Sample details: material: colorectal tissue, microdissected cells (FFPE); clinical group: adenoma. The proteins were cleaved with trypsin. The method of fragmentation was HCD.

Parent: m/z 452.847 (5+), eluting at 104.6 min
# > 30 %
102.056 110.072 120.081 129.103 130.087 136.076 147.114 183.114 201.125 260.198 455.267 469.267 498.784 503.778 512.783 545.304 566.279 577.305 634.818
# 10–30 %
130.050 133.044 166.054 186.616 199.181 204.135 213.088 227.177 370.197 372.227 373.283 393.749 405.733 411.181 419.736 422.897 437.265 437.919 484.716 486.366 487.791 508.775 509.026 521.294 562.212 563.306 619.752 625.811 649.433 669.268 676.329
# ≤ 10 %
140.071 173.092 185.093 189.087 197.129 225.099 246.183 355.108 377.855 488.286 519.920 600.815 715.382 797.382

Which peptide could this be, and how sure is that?
EVESRRVVSEDTSHYILIK
Estimated probability: 99%

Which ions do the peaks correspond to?
a1 102.056 | immonium H 110.072 | y1-H2O 129.103 | y1-NH3 130.087 | immonium Y 136.076 | y1 147.114 | int. TS 189.087 | int. IL-CO 199.181 | a2 201.125 | int. SH 225.099 | int. IL 227.177 | y2 260.198 | b6-H2O^2 370.197 | y3 373.283 | y6^2 393.749 | b7-H2O^2 419.736 | y7^2 437.265 | b8-H2O^2 469.267 | y4 486.366 | y8^2 487.791 | b9-H2O^2 512.783 | y9^2 545.304 | b10-H2O^2 577.305 | y10-H2O^2 600.815 | b11-H2O^2 634.818 | y5 649.433 | b14-H2O^2 797.382

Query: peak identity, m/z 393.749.
m/z 393.749 represents y6^2, namely the last 6 residues (HYILIK), charge 2+.

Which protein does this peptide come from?
DNA excision repair protein ERCC-5 (ERCC5, P28715), residues 275 to 293.